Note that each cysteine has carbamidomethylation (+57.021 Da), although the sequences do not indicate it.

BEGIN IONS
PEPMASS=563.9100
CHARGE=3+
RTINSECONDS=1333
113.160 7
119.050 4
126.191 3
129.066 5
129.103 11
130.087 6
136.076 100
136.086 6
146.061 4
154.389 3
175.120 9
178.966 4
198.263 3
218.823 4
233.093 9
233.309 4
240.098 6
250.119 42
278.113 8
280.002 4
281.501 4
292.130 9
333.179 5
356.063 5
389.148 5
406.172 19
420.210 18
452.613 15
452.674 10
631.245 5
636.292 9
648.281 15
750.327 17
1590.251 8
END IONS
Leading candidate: NYQQNYQNSESGEK with an M+1 precursor (fairly confident)
Modifications: none; Formula: C69H101N21O29; Calculated monoisotopic mass: 1687.7074 Da; Cleavages seen: 7 of 13; Source protein: Y-box-binding protein 1 (YBX1, P67809); Position in protein: 157-170; Observed mass: 1688.708 Da (M+1 peak); Order not fixed by the main ion series: N1-Y2, Q4-N5, Y6-Q7, S9-E10, G12-K14
Ions assigned:
Imm-Y 136.08
a2 250.12
b3 406.17
y4 420.21
y7 750.33
b5 648.28
y1-H2O 129.10
y6 636.29
internal-YQ 292.13
b2 278.11
y1-NH3 130.09
y3 333.18
b5-NH3 631.25
b3-NH3 389.15

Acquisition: The sample was taken from Homo sapiens. The protease used was trypsin. Fragmentation type: HCD.